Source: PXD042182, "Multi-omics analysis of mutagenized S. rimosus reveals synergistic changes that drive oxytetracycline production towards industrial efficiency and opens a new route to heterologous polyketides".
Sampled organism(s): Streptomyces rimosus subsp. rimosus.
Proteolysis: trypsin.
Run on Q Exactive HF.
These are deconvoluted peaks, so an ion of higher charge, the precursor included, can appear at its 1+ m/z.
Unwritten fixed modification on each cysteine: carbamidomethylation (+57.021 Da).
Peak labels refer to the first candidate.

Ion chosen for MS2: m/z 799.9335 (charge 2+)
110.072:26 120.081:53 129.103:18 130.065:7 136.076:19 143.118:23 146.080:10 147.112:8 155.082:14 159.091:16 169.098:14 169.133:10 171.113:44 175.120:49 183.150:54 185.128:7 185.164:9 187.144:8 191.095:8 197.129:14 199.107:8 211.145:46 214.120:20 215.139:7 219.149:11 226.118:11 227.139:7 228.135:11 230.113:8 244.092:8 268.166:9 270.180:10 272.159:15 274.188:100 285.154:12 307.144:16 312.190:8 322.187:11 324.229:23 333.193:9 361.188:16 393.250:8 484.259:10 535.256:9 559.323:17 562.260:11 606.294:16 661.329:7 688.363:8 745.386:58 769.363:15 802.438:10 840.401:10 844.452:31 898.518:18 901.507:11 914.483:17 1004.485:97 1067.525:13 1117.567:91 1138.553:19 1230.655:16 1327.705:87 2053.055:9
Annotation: {"y1 +R": 175.120, "y2 +V": 274.188, "y5 +GLD": 559.323, "y6 +E": 688.363, "y7 +G": 745.386, "y8 +V": 844.452, "y9 +C": 1004.485, "y10 +L": 1117.567, "y11 +I": 1230.655, "y12 +P": 1327.705, "b2 +GL": 171.113, "b3 +T": 272.159, "a2": 143.118, "PI-28 internal": 183.150, "LT-28 internal": 187.144, "LT-18 internal": 197.129, "TP internal": 199.107, "PI internal": 211.145, "LT internal": 215.139, "GEG internal": 244.092, "LTP internal": 312.190, "PIL internal": 324.229, "PILC internal": 484.259}
Putative IDs:
  GLTPILCVGEGLDVR (prob. 99%)
Chemical formula: C69H119N19O22S; Precursor error: +1.7 ppm; Explained intensity: 60%; Backbone bonds with an ion: 11 of 14; Protein's organism: Streptomyces rimosus; Peptide ends: one end was not made by the enzyme